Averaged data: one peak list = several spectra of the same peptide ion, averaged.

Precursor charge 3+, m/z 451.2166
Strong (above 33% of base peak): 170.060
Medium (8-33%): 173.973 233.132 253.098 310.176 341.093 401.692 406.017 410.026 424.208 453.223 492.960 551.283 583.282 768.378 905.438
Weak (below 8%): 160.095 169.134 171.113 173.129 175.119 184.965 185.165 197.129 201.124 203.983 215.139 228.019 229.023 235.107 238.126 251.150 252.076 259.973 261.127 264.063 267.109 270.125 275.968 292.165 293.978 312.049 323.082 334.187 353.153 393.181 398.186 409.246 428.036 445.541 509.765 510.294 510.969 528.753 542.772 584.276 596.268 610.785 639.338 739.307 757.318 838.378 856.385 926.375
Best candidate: WM[Oxidation]LHEETVYK
Assignment confidence: almost certain, 98%
Also possible: nothing close
Modifications: oxidation on M2; Formula: C62H90N14O18S; Calculated monoisotopic mass: 1350.6278 Da; Protein match: Acid stress chaperone HdeB (hdeB, P0AET2); Location: 56-65
Ions assigned: 270.125 is b2-CH4SO, 292.165 is y2-H2O, 310.176 is y2, 398.186 is M[Oxidation]LH internal, 409.246 is y3, 445.541 is precursor-NH3 3+, 453.223 is y7 2+, 509.765 is y8 2+, 510.294 is y4, 551.283 is y9-CH4SO 2+, 583.282 is y9 2+, 639.338 is y5, 768.378 is y6, 905.438 is y7

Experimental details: The sample comes from Escherichia coli. The method of fragmentation was HCD.